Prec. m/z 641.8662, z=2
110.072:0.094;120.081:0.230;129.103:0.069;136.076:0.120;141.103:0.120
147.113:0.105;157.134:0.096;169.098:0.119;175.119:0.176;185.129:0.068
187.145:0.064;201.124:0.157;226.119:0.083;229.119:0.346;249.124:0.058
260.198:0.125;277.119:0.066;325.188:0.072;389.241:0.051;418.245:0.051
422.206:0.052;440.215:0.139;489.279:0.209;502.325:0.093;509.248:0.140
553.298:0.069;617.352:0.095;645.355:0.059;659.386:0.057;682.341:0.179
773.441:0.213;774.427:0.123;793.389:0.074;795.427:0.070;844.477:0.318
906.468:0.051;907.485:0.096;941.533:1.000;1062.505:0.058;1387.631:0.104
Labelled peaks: 147.113: y1 | 260.198: y2 | 389.241: y3 | 502.325: y4 | 617.352: y5 | 773.441: y7 | 844.477: y8 | 941.533: y9 | 229.119: b2 | 129.103: y1-H2O | 201.124: a2 | 141.103: internal PA-CO | 169.098: internal PA | 226.119: internal PAG | 325.188: internal PAGV | 440.215: internal PAGVD | 553.298: internal PAGVDI
Sequence: LDLPAGVDIEIK
ID confidence: 0.99
Precursor mass error: -0.1 ppm
From protein: Small ribosomal subunit protein uS10 (rpsJ, A0ABY3Z450)
Location: 90-101
Species: Streptomyces rimosus

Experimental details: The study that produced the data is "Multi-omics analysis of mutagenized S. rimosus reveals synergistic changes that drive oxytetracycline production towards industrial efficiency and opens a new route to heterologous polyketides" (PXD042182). Species: Streptomyces rimosus subsp. rimosus. The sample: material: cells. Proteolytic enzyme: trypsin. The instrument was Q Exactive HF. Where isotope peaks gave a fragment's charge, it was converted to its singly charged m/z.